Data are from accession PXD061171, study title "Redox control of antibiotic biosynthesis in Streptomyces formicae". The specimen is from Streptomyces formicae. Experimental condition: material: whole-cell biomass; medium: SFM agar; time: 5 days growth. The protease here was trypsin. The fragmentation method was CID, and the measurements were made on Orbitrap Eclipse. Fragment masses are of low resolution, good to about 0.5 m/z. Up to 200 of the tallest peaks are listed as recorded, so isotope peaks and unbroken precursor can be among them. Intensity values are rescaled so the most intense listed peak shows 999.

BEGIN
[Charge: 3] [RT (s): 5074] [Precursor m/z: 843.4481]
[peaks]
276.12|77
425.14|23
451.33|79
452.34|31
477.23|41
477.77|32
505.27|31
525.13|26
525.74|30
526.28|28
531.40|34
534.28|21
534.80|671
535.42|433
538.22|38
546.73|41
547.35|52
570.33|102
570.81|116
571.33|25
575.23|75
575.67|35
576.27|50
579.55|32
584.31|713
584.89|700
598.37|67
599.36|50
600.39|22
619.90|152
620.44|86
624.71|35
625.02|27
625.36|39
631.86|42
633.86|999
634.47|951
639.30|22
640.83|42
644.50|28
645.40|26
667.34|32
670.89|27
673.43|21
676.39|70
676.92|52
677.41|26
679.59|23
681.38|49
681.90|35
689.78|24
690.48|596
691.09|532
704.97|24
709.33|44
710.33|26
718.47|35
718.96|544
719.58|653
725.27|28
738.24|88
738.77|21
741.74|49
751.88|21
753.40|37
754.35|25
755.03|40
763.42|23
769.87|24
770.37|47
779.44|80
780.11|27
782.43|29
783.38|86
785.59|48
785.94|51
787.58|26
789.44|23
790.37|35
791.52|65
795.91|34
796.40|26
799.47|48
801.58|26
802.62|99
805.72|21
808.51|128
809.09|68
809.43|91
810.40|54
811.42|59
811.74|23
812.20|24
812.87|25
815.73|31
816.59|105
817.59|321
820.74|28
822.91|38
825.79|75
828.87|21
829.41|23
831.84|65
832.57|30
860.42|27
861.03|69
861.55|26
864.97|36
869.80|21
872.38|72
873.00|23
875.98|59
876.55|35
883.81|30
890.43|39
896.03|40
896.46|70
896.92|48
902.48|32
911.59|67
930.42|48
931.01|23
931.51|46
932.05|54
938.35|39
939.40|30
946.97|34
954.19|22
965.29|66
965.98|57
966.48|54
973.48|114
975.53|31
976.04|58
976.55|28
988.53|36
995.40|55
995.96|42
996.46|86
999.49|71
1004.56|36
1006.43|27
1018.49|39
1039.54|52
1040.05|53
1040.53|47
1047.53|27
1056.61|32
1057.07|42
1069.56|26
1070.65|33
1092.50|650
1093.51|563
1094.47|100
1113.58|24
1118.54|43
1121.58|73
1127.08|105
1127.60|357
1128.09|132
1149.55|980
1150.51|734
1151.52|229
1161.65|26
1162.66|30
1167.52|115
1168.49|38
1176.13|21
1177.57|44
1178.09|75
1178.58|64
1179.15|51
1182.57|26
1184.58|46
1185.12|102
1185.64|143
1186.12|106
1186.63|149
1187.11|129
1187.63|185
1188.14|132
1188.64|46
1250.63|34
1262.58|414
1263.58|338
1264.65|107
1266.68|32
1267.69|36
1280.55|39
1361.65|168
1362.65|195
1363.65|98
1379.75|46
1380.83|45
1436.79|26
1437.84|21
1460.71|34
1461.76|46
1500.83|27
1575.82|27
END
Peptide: [TMTpro]-LILGDHDVVLGPGEAAEFDTR
Match probability: 99%
PTMs: a TMTpro tag on the N-terminus
Chemical formula: C106[13C]7H179N27[15N]2O36
Calculated monoisotopic mass: 2527.3243 Da
Share of listed intensity explained: 41%
Cleavages seen: 15 of 20
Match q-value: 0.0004
Protein match: Cys-tRNA(Pro) deacylase YbaK (KY5_0789c, A0A291Q2U1)
Protein positions: 156-176
Taxon: Streptomyces formicae
Observed mass: 2527.322 Da
Order taken from the database: L1-I2, G4-D5, E14-A15, F18-D19, T20-R21
Fragment assignments: 276.12 -> y2 | 531.40 -> b2 | 534.80 -> b7^2 | 584.31 -> b8^2 | 633.86 -> b9^2 | 644.50 -> b3 | 667.34 -> y5 | 690.48 -> b10^2 | 718.96 -> b11^2 | 738.24 -> y6 | 779.44 -> y15-H2O^2 | 816.59 -> b5 | 938.35 -> y8 | 995.40 -> y9 | 996.46 -> b17^2 | 1092.50 -> y10 | 1093.51 -> y10 13C | 1127.08 -> b19^2 | 1149.55 -> y11 | 1150.51 -> y11 13C | 1167.52 -> b8 | 1168.49 -> b8 13C | 1262.58 -> y12 | 1263.58 -> y12 13C | 1266.68 -> b9 | 1361.65 -> y13 | 1379.75 -> b10 | 1380.83 -> b10 13C | 1436.79 -> b11 | 1437.84 -> b11 13C | 1460.71 -> y14 | 1575.82 -> y15